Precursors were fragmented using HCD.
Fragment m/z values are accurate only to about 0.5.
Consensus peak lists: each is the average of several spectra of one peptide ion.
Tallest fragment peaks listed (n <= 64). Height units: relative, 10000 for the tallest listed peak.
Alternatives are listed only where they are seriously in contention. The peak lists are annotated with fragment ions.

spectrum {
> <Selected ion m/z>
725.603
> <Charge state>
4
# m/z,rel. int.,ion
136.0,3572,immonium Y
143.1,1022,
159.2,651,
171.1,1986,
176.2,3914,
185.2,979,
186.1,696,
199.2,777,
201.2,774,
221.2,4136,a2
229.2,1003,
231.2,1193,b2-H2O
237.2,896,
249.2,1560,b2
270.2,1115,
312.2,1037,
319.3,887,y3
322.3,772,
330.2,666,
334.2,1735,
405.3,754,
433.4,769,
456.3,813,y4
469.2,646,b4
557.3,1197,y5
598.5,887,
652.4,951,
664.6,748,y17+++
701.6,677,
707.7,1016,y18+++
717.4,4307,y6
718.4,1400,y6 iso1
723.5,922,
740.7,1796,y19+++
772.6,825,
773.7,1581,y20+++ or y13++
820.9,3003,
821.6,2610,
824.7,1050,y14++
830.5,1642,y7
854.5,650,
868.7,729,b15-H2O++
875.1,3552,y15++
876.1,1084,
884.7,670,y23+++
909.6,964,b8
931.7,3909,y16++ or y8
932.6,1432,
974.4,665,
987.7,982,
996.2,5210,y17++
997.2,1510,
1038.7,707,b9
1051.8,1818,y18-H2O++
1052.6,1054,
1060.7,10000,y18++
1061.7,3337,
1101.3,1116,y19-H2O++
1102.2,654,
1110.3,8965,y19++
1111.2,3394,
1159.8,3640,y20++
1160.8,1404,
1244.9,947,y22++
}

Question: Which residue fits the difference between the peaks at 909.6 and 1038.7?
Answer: The gap is 129.1, which matches glutamate (E), residue mass 129.0.

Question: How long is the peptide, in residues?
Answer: The peptide is 25 residues long.

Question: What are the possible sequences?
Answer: FTYGLVVEEITTRDETNTIC[Carbamidomethyl]THGSR
Estimated probability: 0.99

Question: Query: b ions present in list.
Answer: b2, b4, b8 and b9.

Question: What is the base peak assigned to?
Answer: For m/z 1060.7, the assignment is y18++: the last 18 residues (EEITTRDETNTICTHGSR), charge 2+.

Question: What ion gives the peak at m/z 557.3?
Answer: The peak at m/z 557.3 is the ion y5, which here means the last 5 residues (THGSR), charge 1+.